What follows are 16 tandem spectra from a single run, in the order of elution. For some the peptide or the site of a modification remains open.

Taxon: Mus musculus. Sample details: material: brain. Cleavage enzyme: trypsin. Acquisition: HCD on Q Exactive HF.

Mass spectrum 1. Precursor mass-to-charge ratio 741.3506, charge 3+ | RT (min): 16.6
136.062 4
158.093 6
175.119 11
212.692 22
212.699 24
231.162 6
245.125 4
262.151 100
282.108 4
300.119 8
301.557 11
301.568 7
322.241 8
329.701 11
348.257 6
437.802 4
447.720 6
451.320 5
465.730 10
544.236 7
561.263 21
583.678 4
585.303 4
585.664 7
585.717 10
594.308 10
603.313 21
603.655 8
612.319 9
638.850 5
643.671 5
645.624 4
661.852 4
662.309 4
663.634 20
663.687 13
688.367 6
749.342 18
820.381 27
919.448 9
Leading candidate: [+304.2071]-RQS[+79.9663]SGSTTNVASTPSDSR (65%); or [+304.2071]-RQSSGS[+79.9663]TTNVASTPSDSR (10%); or [+304.2071]-RQSSGST[+79.9663]TNVASTPSDSR (10%); or [+304.2071]-RQSSGSTT[+79.9663]NVASTPSDSR (10%)
Fragment matches (best match):
* 158.093 = y1-NH3
* 175.119 = y1
* 231.162 = b1 2+
* 245.125 = y2-NH3
* 262.151 = y2
* 282.108 = int. PSD-H2O
* 300.119 = int. PSD
* 329.701 = b3-H3PO4 2+
* 544.236 = y5-NH3
* 561.263 = y5
* 603.313 = b9-H3PO4 2+
* 662.309 = y6
* 688.367 = b11-H3PO4 2+
* 749.342 = y7
* 820.381 = y8
* 919.448 = y9

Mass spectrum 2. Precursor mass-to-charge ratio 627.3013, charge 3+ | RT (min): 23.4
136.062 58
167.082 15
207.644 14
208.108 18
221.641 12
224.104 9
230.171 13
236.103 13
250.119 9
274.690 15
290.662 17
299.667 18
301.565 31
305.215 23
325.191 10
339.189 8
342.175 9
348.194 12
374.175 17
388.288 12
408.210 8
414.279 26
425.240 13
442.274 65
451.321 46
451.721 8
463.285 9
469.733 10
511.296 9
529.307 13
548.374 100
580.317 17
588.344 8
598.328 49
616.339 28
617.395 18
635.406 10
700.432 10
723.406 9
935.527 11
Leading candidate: [+304.2071]-HSS[+79.9663]PSS[+79.9663]PTSPK[+304.2071] (60%); or [+304.2071]-HSS[+79.9663]PS[+79.9663]SPTSPK[+304.2071] (10%); or [+304.2071]-HSS[+79.9663]PSSPTS[+79.9663]PK[+304.2071] (10%); or [+304.2071]-HSS[+79.9663]PSSPT[+79.9663]SPK[+304.2071] (5%)
Fragment matches (best match):
* 221.641 = b1 2+
* 274.690 = y2 2+
* 299.667 = b3-H3PO4 2+
* 305.215 = tag ion
* 348.194 = b4-H3PO4 2+
* 414.279 = a1
* 442.274 = b1
* 451.321 = y1
* 511.296 = b2-H2O
* 529.307 = b2
* 548.374 = y2
* 598.328 = b3-H3PO4
* 617.395 = y3-H2O
* 635.406 = y3

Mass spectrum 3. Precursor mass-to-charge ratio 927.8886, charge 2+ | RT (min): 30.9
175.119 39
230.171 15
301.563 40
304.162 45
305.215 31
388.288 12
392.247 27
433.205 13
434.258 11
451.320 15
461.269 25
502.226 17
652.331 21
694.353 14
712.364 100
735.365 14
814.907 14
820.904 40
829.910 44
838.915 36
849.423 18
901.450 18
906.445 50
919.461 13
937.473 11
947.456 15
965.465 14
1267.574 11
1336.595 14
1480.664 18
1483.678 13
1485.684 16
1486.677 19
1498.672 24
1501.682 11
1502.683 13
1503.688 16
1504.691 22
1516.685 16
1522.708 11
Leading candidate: [+304.2071]-SS[+79.9663]YEGHPLS[+79.9663]EER (90%); or [+304.2071]-S[+79.9663]SYEGHPLS[+79.9663]EER (5%)
Modifications: a TMTpro tag on the N-terminus, phosphorylation on S2 and phosphorylation on S9; Error: +3.6 ppm
Fragment matches (best match):
* 175.119 = y1
* 304.162 = y2
* 305.215 = tag ion
* 392.247 = b1
* 433.205 = y3
* 461.269 = b2-H3PO4
* 502.226 = y4-H3PO4
* 712.364 = y6-H3PO4
* 849.423 = y7-H3PO4
* 906.445 = y8-H3PO4
* 947.456 = b6-H3PO4

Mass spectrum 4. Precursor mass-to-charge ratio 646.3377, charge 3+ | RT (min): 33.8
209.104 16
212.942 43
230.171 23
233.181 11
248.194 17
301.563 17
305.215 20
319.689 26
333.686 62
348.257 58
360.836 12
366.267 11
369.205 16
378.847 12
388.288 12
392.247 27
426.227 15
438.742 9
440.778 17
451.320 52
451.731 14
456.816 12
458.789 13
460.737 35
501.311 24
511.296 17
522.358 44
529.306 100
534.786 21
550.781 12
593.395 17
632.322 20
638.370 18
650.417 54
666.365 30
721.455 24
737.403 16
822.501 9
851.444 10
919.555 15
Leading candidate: [+304.2071]-SHHANS[+79.9663]PTAGAAK[+304.2071] (99%)
Modifications: a TMTpro tag on the N-terminus, phosphorylation on S6 and a TMTpro tag on K13; Error: +5.1 ppm; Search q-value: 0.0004
Fragment matches:
* 209.104 = int. HA
* 305.215 = tag ion
* 333.686 = b3 2+
* 369.205 = b4 2+
* 392.247 = b1
* 426.227 = b5 2+
* 451.320 = y1
* 460.737 = b6-H3PO4 2+
* 501.311 = a2
* 511.296 = b2-H2O
* 522.358 = y2
* 529.306 = b2
* 593.395 = y3
* 638.370 = a3
* 650.417 = y4
* 666.365 = b3
* 721.455 = y5
* 737.403 = b4
* 822.501 = y6
* 851.444 = b5
* 919.555 = y7

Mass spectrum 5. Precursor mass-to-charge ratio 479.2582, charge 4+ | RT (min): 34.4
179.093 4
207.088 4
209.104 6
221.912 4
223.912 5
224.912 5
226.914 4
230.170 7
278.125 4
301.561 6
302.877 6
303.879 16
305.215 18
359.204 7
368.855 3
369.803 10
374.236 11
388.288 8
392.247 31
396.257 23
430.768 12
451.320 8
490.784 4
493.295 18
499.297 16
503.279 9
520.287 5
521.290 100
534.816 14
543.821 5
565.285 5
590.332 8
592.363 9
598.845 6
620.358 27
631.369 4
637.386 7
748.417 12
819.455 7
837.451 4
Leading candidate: [+304.2071]-SEVQAHS[+79.9663]PSRK[+304.2071] (98%)
Modifications: a TMTpro tag on the N-terminus, phosphorylation on S7 and a TMTpro tag on K11; Error: +1.0 ppm; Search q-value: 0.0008
Fragment matches:
* 209.104 = int. AH
* 305.215 = tag ion
* 392.247 = b1
* 396.257 = y4 2+
* 430.768 = y5-H3PO4 2+
* 451.320 = y1
* 493.295 = a2
* 499.297 = y6-H3PO4 2+
* 503.279 = b2-H2O
* 521.290 = b2
* 534.816 = y7-H3PO4 2+
* 592.363 = a3
* 598.845 = y8-H3PO4 2+
* 620.358 = b3
* 748.417 = b4
* 819.455 = b5

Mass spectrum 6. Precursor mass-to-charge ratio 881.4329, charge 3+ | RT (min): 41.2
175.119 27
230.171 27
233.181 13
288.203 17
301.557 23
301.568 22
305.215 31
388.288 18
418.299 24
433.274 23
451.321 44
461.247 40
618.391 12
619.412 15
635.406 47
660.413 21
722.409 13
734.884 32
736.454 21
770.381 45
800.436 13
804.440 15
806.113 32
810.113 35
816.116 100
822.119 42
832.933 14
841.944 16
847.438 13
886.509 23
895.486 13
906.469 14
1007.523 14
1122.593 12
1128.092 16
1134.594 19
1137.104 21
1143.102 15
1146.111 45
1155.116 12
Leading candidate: [+304.2071]-QARPES[+79.9663]S[+79.9663]SRGGSLETPSK[+304.2071] (15%); or [+304.2071]-QARPES[+79.9663]SS[+79.9663]RGGSLETPSK[+304.2071] (10%); or [+304.2071]-QARPES[+79.9663]SSRGGS[+79.9663]LETPSK[+304.2071] (10%); or [+304.2071]-QARPESS[+79.9663]SRGGS[+79.9663]LETPSK[+304.2071] (10%)
Fragment matches (best match):
* 305.215 = tag ion
* 433.274 = b1
* 451.321 = y1
* 635.406 = y3
* 660.413 = b3
* 736.454 = y4
* 886.509 = b5

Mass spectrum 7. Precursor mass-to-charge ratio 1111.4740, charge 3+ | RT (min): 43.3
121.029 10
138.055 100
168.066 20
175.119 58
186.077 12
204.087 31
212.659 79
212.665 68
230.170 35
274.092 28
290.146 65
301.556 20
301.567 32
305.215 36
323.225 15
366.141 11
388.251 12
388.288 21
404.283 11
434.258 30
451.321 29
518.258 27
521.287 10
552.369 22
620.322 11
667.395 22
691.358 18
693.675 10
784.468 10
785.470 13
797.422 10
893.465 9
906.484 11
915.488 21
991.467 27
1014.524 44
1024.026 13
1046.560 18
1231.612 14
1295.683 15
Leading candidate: [+304.2071]-EGEAAGGDHETES[+79.9663]TS[+79.9663]DK[+304.2071]ETDIDDR (20%); or [+304.2071]-EGEAAGGDHET[+79.9663]ESTS[+79.9663]DK[+304.2071]ETDIDDR (20%); or [+304.2071]-EGEAAGGDHET[+79.9663]ES[+79.9663]TSDK[+304.2071]ETDIDDR (15%); or [+304.2071]-EGEAAGGDHETEST[+79.9663]S[+79.9663]DK[+304.2071]ETDIDDR (10%)
Fragment matches (best match):
* 175.119 = y1
* 290.146 = y2
* 305.215 = tag ion
* 434.258 = b1
* 518.258 = y4
* 620.322 = b3
* 691.358 = b4
* 991.467 = b8
* 1295.683 = y8

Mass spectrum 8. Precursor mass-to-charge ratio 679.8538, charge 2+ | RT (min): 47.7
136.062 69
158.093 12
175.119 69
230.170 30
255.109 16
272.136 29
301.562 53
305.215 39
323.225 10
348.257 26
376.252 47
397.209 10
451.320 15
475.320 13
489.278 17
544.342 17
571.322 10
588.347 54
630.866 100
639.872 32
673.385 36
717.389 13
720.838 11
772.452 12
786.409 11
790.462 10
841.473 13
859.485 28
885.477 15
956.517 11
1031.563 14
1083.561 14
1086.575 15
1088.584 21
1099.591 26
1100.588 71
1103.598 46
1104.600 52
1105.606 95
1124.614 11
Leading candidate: [+304.2071]-AVS[+79.9663]EVSINR (99%)
Modifications: a TMTpro tag on the N-terminus and phosphorylation on S3; Error: +0.2 ppm; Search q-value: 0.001
Fragment matches:
* 158.093 = y1-NH3
* 175.119 = y1
* 272.136 = y2-NH3
* 305.215 = tag ion
* 348.257 = a1
* 376.252 = b1
* 475.320 = b2
* 489.278 = y4
* 544.342 = b3-H3PO4
* 571.322 = y5-NH3
* 588.347 = y5
* 630.866 = precursor-H3PO4 2+
* 673.385 = b4-H3PO4
* 717.389 = y6
* 772.452 = b5-H3PO4
* 786.409 = y7-H3PO4
* 859.485 = b6-H3PO4
* 885.477 = y8-H3PO4

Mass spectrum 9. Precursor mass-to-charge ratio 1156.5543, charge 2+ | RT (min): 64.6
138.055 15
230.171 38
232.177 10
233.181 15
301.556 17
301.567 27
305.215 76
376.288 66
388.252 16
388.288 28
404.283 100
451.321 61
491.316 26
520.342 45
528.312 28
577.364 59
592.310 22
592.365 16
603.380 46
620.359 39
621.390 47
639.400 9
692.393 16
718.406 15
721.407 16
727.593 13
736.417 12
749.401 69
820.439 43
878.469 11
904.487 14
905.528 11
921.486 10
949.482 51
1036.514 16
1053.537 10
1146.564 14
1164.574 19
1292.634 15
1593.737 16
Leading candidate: [+304.2071]-VSEEAESQQWDTS[+79.9663]K[+304.2071] (99%)
Modifications: a TMTpro tag on the N-terminus, phosphorylation on S13 and a TMTpro tag on K14; Error: +3.2 ppm
Fragment matches:
* 305.215 = tag ion
* 376.288 = a1
* 404.283 = b1
* 451.321 = y1
* 491.316 = b2
* 520.342 = y2-H3PO4
* 592.365 = a3
* 620.359 = b3
* 621.390 = y3-H3PO4
* 721.407 = a4
* 736.417 = y4-H3PO4
* 749.401 = b4
* 820.439 = b5
* 921.486 = a6
* 949.482 = b6
* 1036.514 = b7
* 1146.564 = b8-H2O
* 1164.574 = b8
* 1292.634 = b9
* 1593.737 = b11

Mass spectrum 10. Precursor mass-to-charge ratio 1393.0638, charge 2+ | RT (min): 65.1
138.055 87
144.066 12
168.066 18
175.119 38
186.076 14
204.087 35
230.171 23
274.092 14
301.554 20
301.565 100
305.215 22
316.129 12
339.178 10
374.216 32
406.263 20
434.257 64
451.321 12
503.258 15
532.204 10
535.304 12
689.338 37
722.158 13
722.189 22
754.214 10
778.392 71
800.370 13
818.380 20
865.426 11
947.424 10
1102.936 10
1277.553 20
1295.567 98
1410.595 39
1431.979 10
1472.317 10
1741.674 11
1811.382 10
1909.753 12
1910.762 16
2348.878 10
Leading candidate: [+304.2071]-ETQDSGS[+79.9663]GNDDGGFSEEWEAQR (85%); or [+304.2071]-ETQDSGSGNDDGGFS[+79.9663]EEWEAQR (5%); or [+304.2071]-ETQDS[+79.9663]GSGNDDGGFSEEWEAQR (5%)
Modifications: a TMTpro tag on the N-terminus and phosphorylation on S7; Error: +0.8 ppm; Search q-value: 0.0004
Fragment matches (best match):
* 175.119 = y1
* 305.215 = tag ion
* 316.129 = int. EW
* 374.216 = y3
* 406.263 = a1
* 434.257 = b1
* 503.258 = y4
* 532.204 = int. SEEW
* 535.304 = b2
* 689.338 = y5
* 778.392 = b4
* 800.370 = y6-H2O
* 818.380 = y6
* 865.426 = b5
* 947.424 = y7
* 1277.553 = b10-H3PO4
* 1295.567 = y11
* 1410.595 = y12
* 1909.753 = y18-H3PO4
* 1910.762 = y18-H3PO4 iso1

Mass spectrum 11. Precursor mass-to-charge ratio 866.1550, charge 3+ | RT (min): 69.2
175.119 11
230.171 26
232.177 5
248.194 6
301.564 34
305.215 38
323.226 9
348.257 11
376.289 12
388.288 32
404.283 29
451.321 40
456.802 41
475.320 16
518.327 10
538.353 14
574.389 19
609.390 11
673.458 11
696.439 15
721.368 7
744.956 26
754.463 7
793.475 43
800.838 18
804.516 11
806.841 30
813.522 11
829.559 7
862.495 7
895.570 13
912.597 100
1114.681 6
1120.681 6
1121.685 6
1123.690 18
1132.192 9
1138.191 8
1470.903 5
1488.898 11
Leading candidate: [+304.2071]-VAVVRT[+79.9663]PPK[+304.2071]S[+79.9663]PSASK[+304.2071] (98%)
Modifications: a TMTpro tag on the N-terminus, phosphorylation on T6, a TMTpro tag on K9, phosphorylation on S10 and a TMTpro tag on K15; Error: +2.3 ppm
Fragment matches:
* 305.215 = tag ion
* 376.289 = a1
* 404.283 = b1
* 451.321 = y1
* 456.802 = b6-H3PO4 2+
* 475.320 = b2
* 538.353 = y2
* 574.389 = b3
* 609.390 = y3
* 673.458 = b4
* 744.956 = y9-H3PO4 2+
* 793.475 = y5
* 829.559 = b5
* 862.495 = y6-H3PO4
* 912.597 = b6-H3PO4
* 1488.898 = y9-H3PO4

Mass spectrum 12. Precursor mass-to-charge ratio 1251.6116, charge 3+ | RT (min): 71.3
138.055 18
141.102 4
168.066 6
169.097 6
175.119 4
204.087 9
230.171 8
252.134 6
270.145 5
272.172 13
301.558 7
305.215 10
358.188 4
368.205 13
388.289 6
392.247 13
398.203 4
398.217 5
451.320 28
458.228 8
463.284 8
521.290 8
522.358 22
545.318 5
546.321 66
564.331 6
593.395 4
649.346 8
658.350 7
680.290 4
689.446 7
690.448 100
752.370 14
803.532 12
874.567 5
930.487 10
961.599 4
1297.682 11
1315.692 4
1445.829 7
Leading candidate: [+304.2071]-SAT[+79.9663]PATDGRATPATEES[+79.9663]TVPATQSSALPAAK[+304.2071] (15%); or [+304.2071]-SATPAT[+79.9663]DGRATPATEES[+79.9663]TVPATQSSALPAAK[+304.2071] (10%); or [+304.2071]-SATPATDGRAT[+79.9663]PATEES[+79.9663]TVPATQSSALPAAK[+304.2071] (10%); or [+304.2071]-SAT[+79.9663]PATDGRATPATEEST[+79.9663]VPATQSSALPAAK[+304.2071] (10%)
Fragment matches (best match):
* 141.102 = int. PA-CO
* 169.097 = int. PA
* 252.134 = int. PAT-H2O
* 270.145 = int. PAT
* 305.215 = tag ion
* 392.247 = b1
* 398.203 = int. PATQ
* 451.320 = y1
* 463.284 = b2
* 522.358 = y2
* 546.321 = b3-H3PO4
* 593.395 = y3
* 658.350 = b11-H3PO4 2+
* 690.448 = y4
* 803.532 = y5
* 874.567 = y6
* 930.487 = b7-H3PO4
* 961.599 = y7
* 1315.692 = b11-H3PO4
* 1445.829 = y12

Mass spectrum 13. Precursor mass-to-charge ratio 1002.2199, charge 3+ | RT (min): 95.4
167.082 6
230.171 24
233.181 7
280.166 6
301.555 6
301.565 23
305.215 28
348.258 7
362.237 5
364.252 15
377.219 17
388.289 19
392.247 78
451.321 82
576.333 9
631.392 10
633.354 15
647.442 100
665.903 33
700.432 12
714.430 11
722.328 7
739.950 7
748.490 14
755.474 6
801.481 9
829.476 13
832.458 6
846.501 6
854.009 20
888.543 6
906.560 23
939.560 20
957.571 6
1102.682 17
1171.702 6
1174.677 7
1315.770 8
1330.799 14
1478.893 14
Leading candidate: [+304.2071]-SPSGPVK[+304.2071]S[+79.9663]PPLS[+79.9663]PVGTTPVK[+304.2071] (99%)
Modifications: a TMTpro tag on the N-terminus, a TMTpro tag on K7, phosphorylation on S8, phosphorylation on S12 and a TMTpro tag on K20; Error: +3.7 ppm; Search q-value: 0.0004
Fragment matches:
* 305.215 = tag ion
* 364.252 = a1
* 392.247 = b1
* 451.321 = y1
* 576.333 = b3
* 631.392 = b7 2+
* 633.354 = b4
* 647.442 = y3
* 665.903 = b8-H3PO4 2+
* 714.430 = b9-H3PO4 2+
* 739.950 = y12-H3PO4 2+
* 748.490 = y4
* 801.481 = a6
* 829.476 = b6
* 888.543 = y6-H2O
* 906.560 = y6
* 1102.682 = y8
* 1171.702 = y9-H3PO4
* 1330.799 = b8-H3PO4
* 1478.893 = y12-H3PO4

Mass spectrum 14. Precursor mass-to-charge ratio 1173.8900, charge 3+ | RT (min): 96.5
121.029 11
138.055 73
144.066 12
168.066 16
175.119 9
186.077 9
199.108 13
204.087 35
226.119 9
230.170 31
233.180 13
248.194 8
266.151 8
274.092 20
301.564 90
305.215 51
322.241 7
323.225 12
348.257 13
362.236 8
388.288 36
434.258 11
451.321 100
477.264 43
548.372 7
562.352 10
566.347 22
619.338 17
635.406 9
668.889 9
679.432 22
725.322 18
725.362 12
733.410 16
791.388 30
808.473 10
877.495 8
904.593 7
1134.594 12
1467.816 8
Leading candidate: [+304.2071]-GDAAGDK[+304.2071]LELSEDS[+79.9663]PNS[+79.9663]EQELDK[+304.2071] (70%); or [+304.2071]-GDAAGDK[+304.2071]LELS[+79.9663]EDSPNS[+79.9663]EQELDK[+304.2071] (15%); or [+304.2071]-GDAAGDK[+304.2071]LELS[+79.9663]EDS[+79.9663]PNSEQELDK[+304.2071] (10%)
Fragment matches (best match):
* 305.215 = tag ion
* 362.236 = b1
* 451.321 = y1
* 477.264 = b2
* 566.347 = y2
* 619.338 = b4
* 668.889 = b8 2+
* 679.432 = y3
* 733.410 = b9 2+
* 791.388 = b6
* 808.473 = y4
* 1134.594 = y7-H3PO4

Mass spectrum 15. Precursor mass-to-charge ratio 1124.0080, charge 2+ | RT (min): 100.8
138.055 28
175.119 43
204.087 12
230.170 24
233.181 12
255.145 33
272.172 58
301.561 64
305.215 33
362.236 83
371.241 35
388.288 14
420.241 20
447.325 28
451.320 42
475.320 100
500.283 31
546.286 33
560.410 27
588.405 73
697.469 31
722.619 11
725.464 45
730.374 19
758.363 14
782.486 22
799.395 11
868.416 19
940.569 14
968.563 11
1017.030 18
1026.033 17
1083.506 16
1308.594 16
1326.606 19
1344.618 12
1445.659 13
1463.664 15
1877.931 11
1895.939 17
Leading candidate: [+304.2071]-GLLHGWS[+79.9663]QSS[+79.9663]TEEVPR (45%); or [+304.2071]-GLLHGWSQS[+79.9663]S[+79.9663]TEEVPR (40%)
Fragment matches (best match):
* 175.119 = y1
* 255.145 = y2-NH3
* 272.172 = y2
* 305.215 = tag ion
* 362.236 = b1
* 371.241 = y3
* 447.325 = a2
* 475.320 = b2
* 500.283 = y4
* 560.410 = a3
* 588.405 = b3
* 697.469 = a4
* 725.464 = b4
* 730.374 = y6
* 782.486 = b5
* 799.395 = y7-H3PO4
* 940.569 = a6
* 968.563 = b6

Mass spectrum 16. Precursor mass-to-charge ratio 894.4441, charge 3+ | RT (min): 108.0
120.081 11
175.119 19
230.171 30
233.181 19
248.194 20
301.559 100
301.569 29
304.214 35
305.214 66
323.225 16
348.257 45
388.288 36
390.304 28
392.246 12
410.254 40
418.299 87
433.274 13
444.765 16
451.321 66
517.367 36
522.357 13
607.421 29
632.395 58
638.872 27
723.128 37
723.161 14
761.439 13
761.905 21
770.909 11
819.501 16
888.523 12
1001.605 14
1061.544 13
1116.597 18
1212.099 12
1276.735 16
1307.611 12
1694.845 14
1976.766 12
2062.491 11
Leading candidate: [+304.2071]-IVDEQGDMDFQIS[+79.9663]PDRK[+304.2071] (99%)
Modifications: a TMTpro tag on the N-terminus, phosphorylation on S13 and a TMTpro tag on K17; Error: +1.5 ppm; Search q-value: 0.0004
Fragment matches:
* 120.081 = imm F
* 304.214 = y2 2+
* 305.214 = tag ion
* 390.304 = a1
* 410.254 = y4 2+
* 418.299 = b1
* 444.765 = y5-H3PO4 2+
* 451.321 = y1
* 517.367 = b2
* 607.421 = y2
* 632.395 = b3
* 638.872 = y8-H3PO4 2+
* 761.439 = b4
* 761.905 = y10-H3PO4 2+
* 819.501 = y4
* 888.523 = y5-H3PO4
* 1001.605 = y6-H3PO4
* 1061.544 = b7
* 1276.735 = y8-H3PO4
* 1307.611 = b9
* 1694.845 = y12-H3PO4